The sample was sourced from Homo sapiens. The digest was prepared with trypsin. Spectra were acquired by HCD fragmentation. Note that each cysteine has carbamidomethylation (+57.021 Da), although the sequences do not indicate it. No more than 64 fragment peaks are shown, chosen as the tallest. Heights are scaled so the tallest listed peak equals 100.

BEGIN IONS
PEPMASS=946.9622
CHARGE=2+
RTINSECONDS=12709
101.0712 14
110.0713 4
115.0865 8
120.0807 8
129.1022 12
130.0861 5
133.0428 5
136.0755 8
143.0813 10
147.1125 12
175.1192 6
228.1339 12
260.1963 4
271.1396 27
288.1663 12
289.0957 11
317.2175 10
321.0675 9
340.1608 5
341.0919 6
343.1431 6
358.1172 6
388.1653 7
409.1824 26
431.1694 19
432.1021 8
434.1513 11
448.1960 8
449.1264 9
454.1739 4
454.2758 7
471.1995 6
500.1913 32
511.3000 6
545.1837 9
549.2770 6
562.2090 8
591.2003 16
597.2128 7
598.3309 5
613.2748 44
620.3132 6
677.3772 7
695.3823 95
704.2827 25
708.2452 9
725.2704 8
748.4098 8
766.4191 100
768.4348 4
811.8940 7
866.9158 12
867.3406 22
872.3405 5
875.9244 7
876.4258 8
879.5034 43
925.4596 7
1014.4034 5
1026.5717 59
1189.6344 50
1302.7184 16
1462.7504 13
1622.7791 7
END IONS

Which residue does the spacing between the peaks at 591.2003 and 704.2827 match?
The difference is 113.0824, which corresponds to leucine or isoleucine (L/I), residue mass 113.0841.

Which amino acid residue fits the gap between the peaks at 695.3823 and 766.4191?
It works out to 71.0368, which fits alanine (A) (residue mass 71.0371).

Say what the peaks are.
y1+ (147.1125) | y2+ (260.1963) | y3+ (317.2175) | y4+ (454.2758) | y5+ (511.3000) | y6+ (598.3309) | y7+ (695.3823) | y8+ (766.4191) | y9+ (879.5034) | y10+ (1026.5717) | y11+ (1189.6344) | y12+ (1302.7184) | y13+ (1462.7504) | y14+ (1622.7791) | y14++ (811.8940) | y15++ (875.9244) | b1+ (143.0813) | b2+ (271.1396) | b3+ (431.1694) | b4+ (591.2003) | b5+ (704.2827) | b6+ (867.3406) | y1-H2O+ (129.1022) | y1-NH3+ (130.0861) | y7-H2O+ (677.3772) | y8-H2O+ (748.4098) | y15-H2O++ (866.9158) | a1+ (115.0865) | internal QC (289.0957) | internal CC (321.0675) | internal CCL (434.1513) | internal QCC (449.1264) | internal PSGHGL (549.2770) | internal QCCL (562.2090) | internal CCLY (597.2128) | imm(Q) (101.0712) | imm(H) (110.0713) | imm(F) (120.0807) | imm(C(cam)) (133.0428) | imm(Y) (136.0755) | y15++ isotope (876.4258)

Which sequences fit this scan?
(carb)-VQCCLYFIAPSGHGLK 99%

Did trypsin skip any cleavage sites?
Zero.

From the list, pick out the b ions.
b1, b2, b3, b4, b5 and b6.

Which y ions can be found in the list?
y1, y2, y3, y4, y5, y6, y7, y8, y9, y10, y11, y12, y13, y14 and y15.